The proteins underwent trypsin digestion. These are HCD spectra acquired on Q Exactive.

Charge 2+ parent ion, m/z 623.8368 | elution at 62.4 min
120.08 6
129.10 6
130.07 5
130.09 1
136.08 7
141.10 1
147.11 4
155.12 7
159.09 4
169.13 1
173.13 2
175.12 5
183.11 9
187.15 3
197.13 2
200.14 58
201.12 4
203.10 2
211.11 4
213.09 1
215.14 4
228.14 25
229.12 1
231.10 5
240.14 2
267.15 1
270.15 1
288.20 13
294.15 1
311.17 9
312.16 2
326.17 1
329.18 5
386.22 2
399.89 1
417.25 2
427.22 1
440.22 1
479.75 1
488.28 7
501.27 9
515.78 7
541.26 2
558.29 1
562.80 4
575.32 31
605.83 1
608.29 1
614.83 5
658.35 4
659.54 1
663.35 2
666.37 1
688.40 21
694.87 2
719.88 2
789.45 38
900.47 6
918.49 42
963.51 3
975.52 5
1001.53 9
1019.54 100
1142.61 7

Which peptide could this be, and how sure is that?
NLTETLSAELR (prob. 0.99)

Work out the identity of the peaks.
y1+ (175.12); y2+ (288.20); y3+ (417.25); y4+ (488.28); y5+ (575.32); y6+ (688.40); y7+ (789.45); y8+ (918.49); y9+ (1019.54); b2+ (228.14); b3+ (329.18); y5-NH3+ (558.29); y7-H2O++ (386.22); y8-H2O+ (900.47); y9-H2O+ (1001.53); y9-H2O++ (501.27); b2-NH3+ (211.11); b3-H2O+ (311.17); b3-NH3+ (312.16); b4-H2O+ (440.22); b5-H2O+ (541.26); a2+ (200.14); precursor-H2O++ (614.83); LS-CO internal (173.13); LS-H2O internal (183.11); LT-CO internal (187.15); LT-H2O internal (197.13); LS internal (201.12); TE-CO internal (203.10); TE-H2O internal (213.09); LT internal (215.14); TE internal (231.10)

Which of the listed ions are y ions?
y1, y2, y3, y4, y5, y6, y7, y8 and y9.

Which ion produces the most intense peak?
Assignment for m/z 1019.54: y9+, i.e. the last 9 residues (TETLSAELR), charge 1+.